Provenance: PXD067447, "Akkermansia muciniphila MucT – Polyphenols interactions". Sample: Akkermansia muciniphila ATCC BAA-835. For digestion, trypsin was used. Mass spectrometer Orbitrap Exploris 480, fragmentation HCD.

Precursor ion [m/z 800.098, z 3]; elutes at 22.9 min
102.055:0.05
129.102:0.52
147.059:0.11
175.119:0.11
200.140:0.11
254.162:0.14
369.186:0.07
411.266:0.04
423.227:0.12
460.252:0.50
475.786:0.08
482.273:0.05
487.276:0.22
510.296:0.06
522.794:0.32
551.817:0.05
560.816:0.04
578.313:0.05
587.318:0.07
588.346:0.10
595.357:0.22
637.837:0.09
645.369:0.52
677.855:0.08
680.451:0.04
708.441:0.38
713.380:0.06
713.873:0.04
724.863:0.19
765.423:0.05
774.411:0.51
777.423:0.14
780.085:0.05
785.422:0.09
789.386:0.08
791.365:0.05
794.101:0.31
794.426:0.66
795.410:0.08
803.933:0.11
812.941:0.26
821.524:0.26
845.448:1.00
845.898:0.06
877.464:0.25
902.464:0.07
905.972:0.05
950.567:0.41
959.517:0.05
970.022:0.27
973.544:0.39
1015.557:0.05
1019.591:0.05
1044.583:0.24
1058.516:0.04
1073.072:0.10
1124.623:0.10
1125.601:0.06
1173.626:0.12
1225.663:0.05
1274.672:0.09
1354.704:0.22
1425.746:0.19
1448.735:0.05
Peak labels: {"175.119": "y1 +R", "460.252": "y4 +PTS", "588.346": "y5 +K", "645.369": "y6 +G", "774.411": "y7 +E", "845.448": "y8 +A", "423.227": "y8++", "973.544": "y9 +K", "487.276": "y9++", "1044.583": "y10 +A", "522.794": "y10++", "1173.626": "y11 +E", "587.318": "y11++", "1274.672": "y12 +T", "637.837": "y12++", "724.863": "y13++ +C(pam)", "789.386": "y14++ +E", "902.464": "y16++ +IL", "1015.557": "y18++ +II", "1073.072": "y19++ +D", "254.162": "b2 +PR", "369.186": "b3 +D", "482.273": "b4 +I", "595.357": "b5 +I", "708.441": "b6 +I", "821.524": "b7 +L", "411.266": "b7++", "950.567": "b8 +E", "475.786": "b8++", "1124.623": "b9 +C(pam)", "1225.663": "b10 +T", "1354.704": "b11 +E", "677.855": "b11++", "1425.746": "b12 +A", "713.380": "b12++", "777.423": "b13++ +K", "812.941": "b14++ +A", "877.464": "b15++ +E", "905.972": "b16++ +G", "970.022": "b17++ +K", "578.313": "y11-H2O++", "803.933": "b14-H2O++", "680.451": "a6", "794.101": "precursor-H2O+++", "794.426": "precursor-NH3+++", "200.140": "int AK", "102.055": "imm. E"}
Peptide matches: {"PRDIIILEC(pam)TEAKAEGKPTSR": "fairly high, 90%"}
Modifications: propionamide on C9
Formula: C102H176N30O34S
Calculated monoisotopic mass: 2397.2686 Da
Intensity explained: 87%
Bonds covered: 17 of 20
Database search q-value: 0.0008
From protein: Large ribosomal subunit protein bL33 (rpmG, B2ULP6)
Species: Akkermansia muciniphila
Precursor neutral mass: 2397.272 Da